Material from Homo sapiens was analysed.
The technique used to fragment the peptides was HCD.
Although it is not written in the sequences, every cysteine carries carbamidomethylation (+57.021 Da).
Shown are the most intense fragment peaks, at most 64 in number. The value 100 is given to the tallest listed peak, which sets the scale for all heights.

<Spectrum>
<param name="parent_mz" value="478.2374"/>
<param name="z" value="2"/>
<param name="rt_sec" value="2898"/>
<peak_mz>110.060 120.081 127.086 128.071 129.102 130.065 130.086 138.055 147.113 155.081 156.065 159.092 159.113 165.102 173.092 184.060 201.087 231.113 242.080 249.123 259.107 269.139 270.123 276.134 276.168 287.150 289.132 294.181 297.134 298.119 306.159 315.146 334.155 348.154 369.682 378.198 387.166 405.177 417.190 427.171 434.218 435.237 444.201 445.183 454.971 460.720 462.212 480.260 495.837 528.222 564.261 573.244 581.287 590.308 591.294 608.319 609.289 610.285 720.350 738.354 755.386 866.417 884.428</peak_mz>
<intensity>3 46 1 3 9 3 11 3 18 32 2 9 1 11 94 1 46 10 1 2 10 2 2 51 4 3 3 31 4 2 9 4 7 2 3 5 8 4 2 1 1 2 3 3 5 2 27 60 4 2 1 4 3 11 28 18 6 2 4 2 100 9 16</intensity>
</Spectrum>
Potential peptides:
* AEFQWFK 99%
Modified residues: none
Formula: C48H62N10O11
Precursor error: +0.3 ppm
Backbone bonds with an ion: 6 of 6
Measured neutral mass: 954.460 Da
Residues the ladder does not order: none
Fragment assignments: y1 at 147.113, y2 at 294.181, y3 at 480.260, y4 at 608.319, y5 at 755.386, y5 2+ at 378.198, y6 at 884.428, b2 at 201.087, b3 at 348.154, y1-H2O at 129.102, y1-NH3 at 130.086, y2-H2O at 276.168, y4-H2O at 590.308, y4-NH3 at 591.294, y5-NH3 at 738.354, y5-NH3 2+ at 369.682, y6-H2O at 866.417, a2 at 173.092, internal FQ at 276.134, internal QW-CO at 287.150, internal WF-CO at 306.159, internal QW at 315.146, internal WF at 334.155, internal EFQ-H2O at 387.166, internal EFQ at 405.177, internal FQW at 462.212, imm. F at 120.081, imm. W at 159.092